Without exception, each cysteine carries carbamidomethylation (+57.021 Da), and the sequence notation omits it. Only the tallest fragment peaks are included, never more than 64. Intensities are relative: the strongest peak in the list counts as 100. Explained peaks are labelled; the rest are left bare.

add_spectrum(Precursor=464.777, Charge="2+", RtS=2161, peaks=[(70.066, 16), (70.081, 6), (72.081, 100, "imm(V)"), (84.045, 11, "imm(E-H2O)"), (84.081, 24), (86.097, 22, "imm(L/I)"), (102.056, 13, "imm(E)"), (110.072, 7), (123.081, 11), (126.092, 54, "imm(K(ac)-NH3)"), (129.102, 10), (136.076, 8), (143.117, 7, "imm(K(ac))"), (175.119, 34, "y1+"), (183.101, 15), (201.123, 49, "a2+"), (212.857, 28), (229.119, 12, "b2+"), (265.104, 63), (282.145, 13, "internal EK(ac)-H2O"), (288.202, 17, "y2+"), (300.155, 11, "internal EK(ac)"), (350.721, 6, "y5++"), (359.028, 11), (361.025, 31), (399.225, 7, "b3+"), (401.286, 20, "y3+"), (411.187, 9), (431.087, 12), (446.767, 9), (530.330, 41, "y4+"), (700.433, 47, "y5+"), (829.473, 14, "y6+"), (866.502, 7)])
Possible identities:
1. VEK(ac)ELLR 0.99
Modified residues: acetylation on K3 | Elemental formula: C41H73N11O13 | Calculated mass: 927.5389 Da | Share of listed intensity explained: 64% | Organism: Homo sapiens | Precursor neutral mass: 927.539 Da | Cleavage: one end was not made by the enzyme

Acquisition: This sample is of Homo sapiens origin. Experimental condition: strain: SGBS; material: differentiating adipocytes (cells); treatment: adipogenic differentiation; extract: acetyl-lysine immunoaffinity enriched peptides. Cleaved with trypsin. Instrument: Q Exactive HF.